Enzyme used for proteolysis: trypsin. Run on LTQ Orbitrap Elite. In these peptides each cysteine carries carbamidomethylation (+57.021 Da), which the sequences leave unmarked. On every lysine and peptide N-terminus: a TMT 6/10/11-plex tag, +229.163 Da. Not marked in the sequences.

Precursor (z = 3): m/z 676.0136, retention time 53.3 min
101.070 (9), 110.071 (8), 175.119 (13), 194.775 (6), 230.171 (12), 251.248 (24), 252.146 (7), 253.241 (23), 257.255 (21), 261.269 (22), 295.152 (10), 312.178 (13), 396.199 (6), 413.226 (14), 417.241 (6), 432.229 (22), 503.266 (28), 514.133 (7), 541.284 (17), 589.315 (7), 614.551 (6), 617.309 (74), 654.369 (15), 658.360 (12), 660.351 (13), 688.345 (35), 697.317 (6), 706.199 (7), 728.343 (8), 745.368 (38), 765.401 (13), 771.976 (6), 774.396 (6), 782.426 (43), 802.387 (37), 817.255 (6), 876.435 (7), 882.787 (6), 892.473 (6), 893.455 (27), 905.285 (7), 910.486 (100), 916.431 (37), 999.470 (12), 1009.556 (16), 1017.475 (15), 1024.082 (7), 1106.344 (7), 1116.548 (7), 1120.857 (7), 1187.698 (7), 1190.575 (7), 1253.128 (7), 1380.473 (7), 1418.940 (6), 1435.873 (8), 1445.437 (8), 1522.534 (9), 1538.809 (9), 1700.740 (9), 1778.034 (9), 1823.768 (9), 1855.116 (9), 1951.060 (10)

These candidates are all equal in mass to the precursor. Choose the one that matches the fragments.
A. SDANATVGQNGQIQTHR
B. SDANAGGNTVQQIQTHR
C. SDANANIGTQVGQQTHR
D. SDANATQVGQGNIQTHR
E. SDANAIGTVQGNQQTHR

Answer: B

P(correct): 0.99
Identified fragments:
910.486	y7+
617.309	b4+
782.426	y6+
745.368	b6+
916.431	b8+
802.387	b7+
688.345	b5+
503.266	b3+
893.455	y7-NH3+
432.229	b2+
541.284	y4+
1009.556	y8+
654.369	y5+
1017.475	b9+
413.226	y3+
660.351	a5+
175.119	y1+
312.178	y2+
765.401	y6-NH3+
230.171	tag ion
999.470	b9-H2O+
295.152	y2-NH3+
101.070	Q immonium
728.343	b6-NH3+
110.071	H immonium
589.315	a4+
1116.548	b10+
396.199	y3-NH3+
892.473	y7-H2O+
774.396	a7+